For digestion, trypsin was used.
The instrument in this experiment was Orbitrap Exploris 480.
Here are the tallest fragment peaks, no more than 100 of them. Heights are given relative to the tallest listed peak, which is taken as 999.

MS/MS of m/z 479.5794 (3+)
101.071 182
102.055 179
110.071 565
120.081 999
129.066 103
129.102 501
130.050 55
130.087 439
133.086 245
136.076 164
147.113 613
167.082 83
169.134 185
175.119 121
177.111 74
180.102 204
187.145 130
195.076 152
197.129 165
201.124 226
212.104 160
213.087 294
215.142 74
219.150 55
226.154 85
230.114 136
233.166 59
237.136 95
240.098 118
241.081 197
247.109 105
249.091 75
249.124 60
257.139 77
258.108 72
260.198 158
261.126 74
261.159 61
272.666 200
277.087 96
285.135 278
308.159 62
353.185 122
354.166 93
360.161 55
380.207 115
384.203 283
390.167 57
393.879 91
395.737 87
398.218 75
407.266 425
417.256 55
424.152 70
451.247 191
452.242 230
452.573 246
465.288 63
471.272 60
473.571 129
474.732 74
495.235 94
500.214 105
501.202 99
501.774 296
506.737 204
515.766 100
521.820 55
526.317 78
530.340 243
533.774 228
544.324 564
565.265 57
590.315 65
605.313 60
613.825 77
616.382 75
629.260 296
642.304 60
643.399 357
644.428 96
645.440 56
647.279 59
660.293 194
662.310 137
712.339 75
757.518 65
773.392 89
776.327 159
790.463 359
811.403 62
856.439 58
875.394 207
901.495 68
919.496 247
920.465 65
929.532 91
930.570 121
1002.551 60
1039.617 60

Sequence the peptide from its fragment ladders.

Precursor record: m/z 479.5794 | charge 3+ | neutral mass 1435.716 Da.

Starting from water plus a proton (19.018), the y series reads from the C-terminus:
y1 147.113: +128.095 = K
y2 260.198: +113.085 = L/I
y3 407.266: +147.068 = F
y4 544.324: +137.058 = H
y5 643.399: +99.075 = V
y6 790.463: +147.064 = F
y7 919.496: +129.033 = E
The whole peptide (MH+) lies 517.23 above the last y ion, matching a gap, not read here

Beginning at a proton (1.007), read the b ions from the N-terminus:
b2 258.108: +257.101 = a gap that could be A + W, or C(+57.02) + P, or E + Q
b? 647.279: +389.171 = a gap, not read here

Given the precursor mass, the b ion at 258.108 and the y ion at 919.496 break bonds that are 260.13 apart: a gap that could be L/I + M(+15.99), or P + Y

Result: (257.101 Da)(260.13 Da)EFVHFLK, incomplete where a mass is shown. Leu and Ile weigh the same, so both are written L.

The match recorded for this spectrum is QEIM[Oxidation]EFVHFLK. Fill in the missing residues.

Gap 257.101 -> QE (257.101)
Gap 260.13 -> IM[Oxidation] (260.119)
Peptide mass: 1435.717 Da (calculated).

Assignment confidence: high
Marked peaks: 101.071 [a1], 102.055 [Imm-E], 110.071 [Imm-H], 120.081 [Imm-F], 129.102 [y1-H2O], 130.087 [y1-NH3], 147.113 [y1], 230.114 [a2], 233.166 [FL-CO internal], 237.136 [VH internal], 240.098 [b2-H2O], 241.081 [b2-NH3], 249.091 [M[Oxidation]E-CO internal], 257.139 [HF-CO internal], 258.108 [b2], 260.198 [y2], 261.126 [IM[Oxidation] internal], 261.159 [FL internal], 272.666 [y4^2], 277.087 [M[Oxidation]E internal], 285.135 [HF internal], 353.185 [b3-H2O], 354.166 [b3-NH3], 384.203 [FVH internal], 393.879 [y9^3], 395.737 [y6^2], 398.218 [HFL internal], 407.266 [y3], 424.152 [M[Oxidation]EF internal], 451.247 [y7-H2O^2], 473.571 [precursor-H2O^3], 500.214 [b4-H2O], 501.202 [b4-NH3], 501.774 [y8-CH4SO^2], 506.737 [b8-H2O^2], 526.317 [y4-H2O], 533.774 [y8^2], 544.324 [y4], 590.315 [y9^2], 629.260 [b5-H2O], 643.399 [y5], 647.279 [b5], 776.327 [b6-H2O], 790.463 [y6], 875.394 [b7-H2O], 901.495 [y7-H2O], 919.496 [y7]